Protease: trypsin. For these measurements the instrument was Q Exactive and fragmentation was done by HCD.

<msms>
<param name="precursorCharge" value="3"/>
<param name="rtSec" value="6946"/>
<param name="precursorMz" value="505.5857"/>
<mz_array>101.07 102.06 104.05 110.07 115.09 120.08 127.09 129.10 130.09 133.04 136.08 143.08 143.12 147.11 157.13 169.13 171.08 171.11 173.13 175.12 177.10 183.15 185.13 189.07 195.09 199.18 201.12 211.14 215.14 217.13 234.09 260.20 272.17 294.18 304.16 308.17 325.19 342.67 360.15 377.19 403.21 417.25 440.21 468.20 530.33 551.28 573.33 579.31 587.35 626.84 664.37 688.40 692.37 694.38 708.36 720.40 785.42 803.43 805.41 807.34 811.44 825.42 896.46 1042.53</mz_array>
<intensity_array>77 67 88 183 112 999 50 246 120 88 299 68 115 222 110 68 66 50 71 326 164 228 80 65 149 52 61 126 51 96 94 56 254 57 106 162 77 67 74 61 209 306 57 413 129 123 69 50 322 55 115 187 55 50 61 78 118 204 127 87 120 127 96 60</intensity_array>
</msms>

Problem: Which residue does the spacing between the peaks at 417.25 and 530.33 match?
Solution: Here the gap is 113.08, a match for leucine or isoleucine (L/I) with its residue mass of 113.08.

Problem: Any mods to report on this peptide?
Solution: Yes, list carbamidomethylation on C4.

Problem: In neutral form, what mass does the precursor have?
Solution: The m/z less the proton mass (1.00728), all multiplied by 3, is 1513.735 Da.

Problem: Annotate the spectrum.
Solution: imm(F) 120.08, b4 468.20, y1 175.12, y5 587.35, y3 417.25, y7 803.43, y6 688.40, imm(H) 110.07, b3 308.17, b2 195.09, y4 530.33, y7-H2O 785.42, internal GL-CO 143.12, y2 304.16, imm(C(cam)) 133.04, internal PFD 360.15, imm(E) 102.06, y5++ 294.18, a4 440.21, internal GL 171.11

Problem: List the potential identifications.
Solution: GHLC[Carbamidomethyl]PFDTGLIER [very high]

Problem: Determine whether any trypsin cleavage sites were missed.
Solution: No.

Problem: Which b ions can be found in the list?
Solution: b2, b3 and b4.